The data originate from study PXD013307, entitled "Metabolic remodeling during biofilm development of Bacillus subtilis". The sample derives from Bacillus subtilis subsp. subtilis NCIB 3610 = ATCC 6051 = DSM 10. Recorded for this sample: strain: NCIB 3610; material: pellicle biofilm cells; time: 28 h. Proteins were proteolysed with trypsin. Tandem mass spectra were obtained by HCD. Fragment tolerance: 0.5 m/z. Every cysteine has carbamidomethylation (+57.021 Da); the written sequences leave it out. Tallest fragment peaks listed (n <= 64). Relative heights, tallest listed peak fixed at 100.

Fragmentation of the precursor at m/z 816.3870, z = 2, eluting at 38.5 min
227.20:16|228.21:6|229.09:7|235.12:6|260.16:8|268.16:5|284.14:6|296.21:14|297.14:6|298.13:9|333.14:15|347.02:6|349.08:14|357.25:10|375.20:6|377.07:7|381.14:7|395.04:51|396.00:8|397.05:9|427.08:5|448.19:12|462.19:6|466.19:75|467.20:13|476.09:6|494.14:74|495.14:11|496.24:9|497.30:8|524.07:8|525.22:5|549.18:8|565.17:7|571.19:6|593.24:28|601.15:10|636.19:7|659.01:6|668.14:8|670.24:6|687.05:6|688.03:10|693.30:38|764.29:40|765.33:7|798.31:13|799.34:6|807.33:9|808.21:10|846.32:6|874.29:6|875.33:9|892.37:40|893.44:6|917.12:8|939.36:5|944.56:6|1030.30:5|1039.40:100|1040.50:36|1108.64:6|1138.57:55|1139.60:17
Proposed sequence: (pyro)-QGEPVVFQAGSSETGR
Confidence: very high, 99%
Modified residues: cyclisation to pyroglutamate on the N-terminus | Chemical formula: C69H106N20O26 | Theoretical neutral mass: 1630.7587 Da | Intensity explained: 70% | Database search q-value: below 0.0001 | Measured neutral mass: 1630.759 Da
What each peak is:
1039.40  y10
466.19  a5
494.14  b5
1138.57  y11
395.04  b4
764.29  y8
892.37  y9
693.30  y7
1040.50  y10 isotope
593.24  b6
1139.60  y11 isotope
333.14  y3
495.14  b5 isotope
298.13  b3
807.33  precursor-H2O²⁺
875.33  y9-NH3
549.18  y5
668.14  y13²⁺
396.00  b4 isotope
565.17  a6
636.19  y6
377.07  b4-H2O
765.33  y8 isotope
874.29  y9-H2O
893.44  y9 isotope
476.09  b5-H2O
462.19  y4
939.36  b9